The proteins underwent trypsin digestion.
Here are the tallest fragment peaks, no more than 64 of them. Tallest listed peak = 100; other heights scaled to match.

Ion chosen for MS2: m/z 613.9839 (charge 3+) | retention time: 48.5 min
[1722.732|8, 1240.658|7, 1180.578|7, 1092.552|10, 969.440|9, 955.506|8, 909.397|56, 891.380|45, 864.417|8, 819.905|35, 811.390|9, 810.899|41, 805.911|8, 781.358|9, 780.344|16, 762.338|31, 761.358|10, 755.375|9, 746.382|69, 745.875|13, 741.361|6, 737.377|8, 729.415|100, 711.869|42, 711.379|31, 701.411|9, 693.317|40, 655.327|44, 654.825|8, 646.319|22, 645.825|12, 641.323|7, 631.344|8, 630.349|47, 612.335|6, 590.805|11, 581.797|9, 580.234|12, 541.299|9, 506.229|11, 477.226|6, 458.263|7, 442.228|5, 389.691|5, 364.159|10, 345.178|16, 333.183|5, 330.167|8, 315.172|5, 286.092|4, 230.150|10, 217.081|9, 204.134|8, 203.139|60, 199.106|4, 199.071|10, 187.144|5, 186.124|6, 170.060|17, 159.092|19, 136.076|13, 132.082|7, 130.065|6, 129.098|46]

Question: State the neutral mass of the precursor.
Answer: 1838.930 Da [(m/z − 1.00728) × 3].

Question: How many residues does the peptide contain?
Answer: Length: 17 residues.

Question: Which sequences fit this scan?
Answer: KTDLTAVPEHSELSELA
Certainty: very high

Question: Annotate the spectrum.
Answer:
199.071 int TD-H2O
203.139 y(2)
217.081 int TD
230.150 b(2)
330.167 int TDL
345.178 b(3)
364.159 int PEH
458.263 b(4)
541.299 b(5)-H2O
580.234 int PEHSE
581.797 b(11)-NH3++
612.335 b(6)-H2O
630.349 b(6)
641.323 y(12)++
645.825 b(12)-H2O++
646.319 b(12)-NH3++
654.825 b(12)++
693.317 int PEHSEL
711.379 b(13)++
729.415 b(7)
745.875 b(14)-H2O++
746.382 b(14)-NH3++
805.911 y(15)++
810.899 b(15)-NH3++
955.506 b(9)
1092.552 b(10)

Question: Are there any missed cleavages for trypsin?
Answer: Cleavage did not occur after K1; the total is 1.

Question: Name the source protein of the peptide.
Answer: glucokinase (SMACR_01265, A0A8S8ZXR2), residues 716 to 732.

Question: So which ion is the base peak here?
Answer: m/z 729.415 is due to b(7), that is, the first 7 residues (KTDLTAV), charge 1+.

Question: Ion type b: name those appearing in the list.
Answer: b2, b3, b4, b6, b7, b9, b10, b12 and b13.